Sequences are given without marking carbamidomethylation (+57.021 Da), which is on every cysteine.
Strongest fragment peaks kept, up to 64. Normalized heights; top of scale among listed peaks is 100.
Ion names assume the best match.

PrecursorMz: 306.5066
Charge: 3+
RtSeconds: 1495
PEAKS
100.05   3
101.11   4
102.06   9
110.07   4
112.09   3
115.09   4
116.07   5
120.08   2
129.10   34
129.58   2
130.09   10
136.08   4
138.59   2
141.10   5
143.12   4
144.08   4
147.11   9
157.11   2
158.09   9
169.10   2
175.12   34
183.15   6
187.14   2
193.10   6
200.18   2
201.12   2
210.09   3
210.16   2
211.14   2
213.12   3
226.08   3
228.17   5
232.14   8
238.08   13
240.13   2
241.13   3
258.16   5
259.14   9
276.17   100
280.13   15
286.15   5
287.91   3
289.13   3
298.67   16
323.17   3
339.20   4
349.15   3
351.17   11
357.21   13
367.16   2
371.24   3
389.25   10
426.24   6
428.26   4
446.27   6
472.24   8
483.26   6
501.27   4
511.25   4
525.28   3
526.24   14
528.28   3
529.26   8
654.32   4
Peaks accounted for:
175.12: y1 +R
276.17: y2 +T
138.59: y2(2+)
389.25: y3 +L
446.27: y4 +G
228.17: b2 +KV
357.21: b3 +E
472.24: b4 +D
529.26: b5 +G
157.11: y1-H2O
158.09: y1-NH3
258.16: y2-H2O
259.14: y2-NH3
129.58: y2-H2O(2+)
371.24: y3-H2O
428.26: y4-H2O
210.16: b2-H2O
211.14: b2-NH3
339.20: b3-H2O
511.25: b5-H2O
101.11: a1
200.18: a2
102.06: immonium E
112.09: immonium R-NH3
Possible peptides:
- KVEDGLTR | 0.99
PTMs: none | Calculated mass: 916.4978 Da | Bond coverage: 6 of 7 | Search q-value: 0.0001 | Residues the ladder does not order: K1-V2

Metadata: The sample was sourced from Bombyx mori. The proteins had been digested by trypsin. Fragment spectra were generated by HCD and measured on Orbitrap Exploris 480.